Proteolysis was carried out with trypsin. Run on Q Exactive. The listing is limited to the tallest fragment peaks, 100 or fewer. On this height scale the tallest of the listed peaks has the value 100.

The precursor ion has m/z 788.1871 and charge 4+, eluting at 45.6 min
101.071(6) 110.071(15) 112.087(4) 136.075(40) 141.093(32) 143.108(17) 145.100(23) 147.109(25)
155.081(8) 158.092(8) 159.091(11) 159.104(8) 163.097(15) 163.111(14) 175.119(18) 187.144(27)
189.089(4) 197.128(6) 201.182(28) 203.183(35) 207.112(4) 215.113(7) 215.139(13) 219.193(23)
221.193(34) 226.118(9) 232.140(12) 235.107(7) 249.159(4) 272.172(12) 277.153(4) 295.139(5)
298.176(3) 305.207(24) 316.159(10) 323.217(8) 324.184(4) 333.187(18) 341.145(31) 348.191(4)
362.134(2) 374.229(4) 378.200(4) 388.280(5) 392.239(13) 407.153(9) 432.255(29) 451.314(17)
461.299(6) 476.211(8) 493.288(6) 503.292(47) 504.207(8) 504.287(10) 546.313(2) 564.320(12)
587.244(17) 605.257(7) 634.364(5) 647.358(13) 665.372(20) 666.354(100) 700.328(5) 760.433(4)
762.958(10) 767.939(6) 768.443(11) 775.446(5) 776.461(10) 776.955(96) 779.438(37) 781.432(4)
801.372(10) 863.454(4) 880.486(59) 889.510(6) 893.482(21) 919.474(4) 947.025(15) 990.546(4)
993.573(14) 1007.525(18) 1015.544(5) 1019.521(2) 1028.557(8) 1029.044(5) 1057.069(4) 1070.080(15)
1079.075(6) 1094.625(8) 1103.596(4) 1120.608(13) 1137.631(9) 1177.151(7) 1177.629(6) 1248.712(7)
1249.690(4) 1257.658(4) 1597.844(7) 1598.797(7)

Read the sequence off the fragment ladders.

The neutral mass is 3148.719 Da for the 4+ precursor at m/z 788.1871.

y series, C-terminal end first, starting from the mass of water plus a proton (19.018):
y1 175.119: +156.101 = R
y2 232.140: +57.021 = G
y3 333.187: +101.047 = T
y4 432.255: +99.068 = V
y5 503.292: +71.037 = A
y6 666.354: +163.062 = Y
y7 779.438: +113.084 = L/I
y8 880.486: +101.048 = T
y9 993.573: +113.087 = L/I
y10 1094.625: +101.052 = T
What is left from the last y ion to MH+: 2055.10 = unidentified residues

b ions: N-terminus first, starting mass one proton (1.007):
b1 392.239: +391.232 = S with the terminal +304.21
b2 493.288: +101.049 = T
b3 564.320: +71.032 = A
b4 665.372: +101.052 = T
b6 893.482: +228.110 = a gap (could be D + L/I, or E + V, or M + P, in either order)
b7 1007.525: +114.043 = N
b8 1120.608: +113.083 = L/I

The complement of y 1094.625 lies 935.50 from b 1120.608: unidentified residues

Putting the steps together: [+304.2054]-STAT[228.110 Da]NL[935.50 Da]TLTLYAVTGR. This is not a full sequence. I and L are not distinguished.

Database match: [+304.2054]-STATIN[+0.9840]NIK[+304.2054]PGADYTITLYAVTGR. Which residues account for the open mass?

IN[+0.9840] weighs 228.111, for the gap of 228.110.
K[+304.2054]PGADY weighs 935.502, for the gap of 935.50.
Calculated mass 3148.723 Da; observed 3148.719 Da.

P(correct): 95%
Fragment annotation:
112.087  Imm-R-NH3
136.075  Imm-Y
155.081  internal-PG
158.092  y1-NH3
175.119  y1
187.144  internal-TI-CO
197.128  internal-TI-H2O
207.112  internal-YA-CO
215.113  y2-NH3
215.139  internal-TI
226.118  internal-PGA
232.140  y2
235.107  internal-YA
249.159  internal-LY-CO
277.153  internal-LY
316.159  y3-NH3
333.187  y3
341.145  internal-PGAD
348.191  internal-LYA
378.200  internal-YTI
392.239  b1
407.153  internal-GADY
432.255  y4
493.288  b2
503.292  y5
504.207  internal-PGADY
546.313  b3-H2O
564.320  b3
605.257  internal-PGADYT
647.358  b4-H2O
665.372  b4
666.354  y6
768.443  b9-NH3^2
776.955  b9^2
779.438  y7
863.454  y8-NH3
880.486  y8
889.510  b12^2
893.482  b6
947.025  b13^2
993.573  y9
1007.525  b7
1028.557  b14^2
1070.080  b15-H2O^2
1079.075  b15^2
1094.625  y10
1103.596  b8-NH3
1120.608  b8
1177.151  b17-H2O^2
1177.629  b17-NH3^2